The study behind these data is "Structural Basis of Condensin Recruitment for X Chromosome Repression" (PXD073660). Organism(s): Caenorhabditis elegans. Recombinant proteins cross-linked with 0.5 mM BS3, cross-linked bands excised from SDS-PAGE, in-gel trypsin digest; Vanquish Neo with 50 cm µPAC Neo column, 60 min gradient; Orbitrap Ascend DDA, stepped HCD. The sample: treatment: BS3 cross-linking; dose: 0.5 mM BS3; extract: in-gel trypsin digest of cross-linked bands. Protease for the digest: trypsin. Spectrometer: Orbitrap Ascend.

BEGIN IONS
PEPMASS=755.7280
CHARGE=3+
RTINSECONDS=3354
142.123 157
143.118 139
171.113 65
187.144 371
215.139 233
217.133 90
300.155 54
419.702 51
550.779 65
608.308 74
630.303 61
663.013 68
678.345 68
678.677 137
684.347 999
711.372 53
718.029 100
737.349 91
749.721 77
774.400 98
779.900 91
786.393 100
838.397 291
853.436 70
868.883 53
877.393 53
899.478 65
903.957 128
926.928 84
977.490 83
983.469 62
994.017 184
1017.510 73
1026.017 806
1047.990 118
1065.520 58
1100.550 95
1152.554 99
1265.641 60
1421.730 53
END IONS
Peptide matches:
1. ITPFTFHGVISNITEM(ox)K(cam)EK - 0.50
2. ITPFTFHGVISNITEM(ox)KE(cam)K - 0.20
The site of the modification is ambiguous.
Observed mass: 2264.162 Da
Peak identities, taking the likeliest candidate: a2 = 187.14, b2 = 215.14, y6++ = 419.70, y4 = 608.31, internal PFTFH = 630.30, y17+++ = 684.35, y12++ = 711.37, y18+++ = 718.03, y5 = 737.35, parent-H2O+++ = 749.72, y6-CH4SO = 774.40, y13++ = 779.90, y6 = 838.40, y14++ = 853.44, y15++ = 903.96, y16++ = 977.49, y17-CH4SO++ = 994.02, y17-NH3++ = 1017.51, y17++ = 1026.02, y8 = 1065.52, y9 = 1152.55, y10 = 1265.64, y12 = 1421.73